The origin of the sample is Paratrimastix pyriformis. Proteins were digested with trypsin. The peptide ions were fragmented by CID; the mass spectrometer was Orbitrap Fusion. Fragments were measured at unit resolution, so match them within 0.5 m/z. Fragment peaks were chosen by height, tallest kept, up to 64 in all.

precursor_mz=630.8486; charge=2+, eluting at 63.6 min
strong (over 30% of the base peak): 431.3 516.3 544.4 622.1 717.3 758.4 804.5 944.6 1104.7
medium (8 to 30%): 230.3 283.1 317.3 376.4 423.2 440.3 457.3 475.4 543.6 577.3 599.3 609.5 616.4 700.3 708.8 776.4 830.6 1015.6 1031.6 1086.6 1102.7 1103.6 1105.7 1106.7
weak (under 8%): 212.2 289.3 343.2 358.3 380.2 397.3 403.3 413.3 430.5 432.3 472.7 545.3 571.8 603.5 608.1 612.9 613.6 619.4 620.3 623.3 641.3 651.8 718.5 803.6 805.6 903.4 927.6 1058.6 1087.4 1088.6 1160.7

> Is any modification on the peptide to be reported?
Yes, the peptide has a TMT 6/10/11-plex tag on the N-terminus.

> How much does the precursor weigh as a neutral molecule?
1259.683 Da, the result of (m/z minus 1.00728) times 2.

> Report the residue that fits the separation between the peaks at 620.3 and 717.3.
Subtraction gives 97.0, which matches the residue mass of proline (P) (97.1).

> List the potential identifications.
[TMT6plex]-SNLPYPNAR (confidence 0.99)

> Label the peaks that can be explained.
a1 289.3, b1 317.3, y3-NH3 343.2, a2 403.3, b2-H2O 413.3, b2 431.3, b2 13C 432.3, y4-NH3 440.3, y4 457.3, a3 516.3, b3 544.4, b3 13C 545.3, y5 620.3, precursor-H2O++ 622.1, b4 641.3, y6-NH3 700.3, y6 717.3, y6 13C 718.5, b5 804.5, b5 13C 805.6, y7 830.6, y8-NH3 927.6, y8 944.6, b7 1015.6, a8 1058.6, b8 1086.6, b8 13C 1087.4

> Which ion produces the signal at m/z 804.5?
The ion b5 accounts for m/z 804.5: the first 5 residues (SNLPY), charge 1+.

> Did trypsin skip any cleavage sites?
It has none.